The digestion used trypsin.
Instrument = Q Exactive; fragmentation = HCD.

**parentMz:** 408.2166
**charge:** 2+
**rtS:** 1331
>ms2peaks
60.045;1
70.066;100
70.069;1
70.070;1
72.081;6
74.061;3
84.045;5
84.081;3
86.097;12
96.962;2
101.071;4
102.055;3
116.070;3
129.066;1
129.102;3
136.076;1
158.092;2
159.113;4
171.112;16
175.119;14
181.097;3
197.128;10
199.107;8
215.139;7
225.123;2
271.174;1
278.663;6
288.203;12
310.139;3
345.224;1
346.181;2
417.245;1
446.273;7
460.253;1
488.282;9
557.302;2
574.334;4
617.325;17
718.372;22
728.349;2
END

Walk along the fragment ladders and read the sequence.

The precursor is at m/z 408.2166, its charge is 2+, and its neutral mass is 814.419 Da.

y ions: C-terminus first, starting mass water plus a proton (19.018):
y1 175.119: +156.101 = R
y2 288.203: +113.084 = L/I
y3 417.245: +129.042 = E
y4 488.282: +71.037 = A
y5 617.325: +129.043 = E
y6 718.372: +101.047 = T
End of the y ladder to MH+: 97.05 = P

The sequence assigned to this spectrum is PTEAELR, and its computed mass is 814.418 Da. Note that the steps do not separate L from I.

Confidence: confident
Labelled peaks: 70.066 = immonium P, 718.372 = y6, 617.325 = y5, 171.112 = a2, 175.119 = y1, 288.203 = y2, 86.097 = immonium L/I, 488.282 = y4, 199.107 = b2, 84.045 = immonium E-H2O, 181.097 = b2-H2O, 102.055 = immonium E, 74.061 = immonium T, 310.139 = b3-H2O, 158.092 = y1-NH3, 417.245 = y3, 271.174 = y2-NH3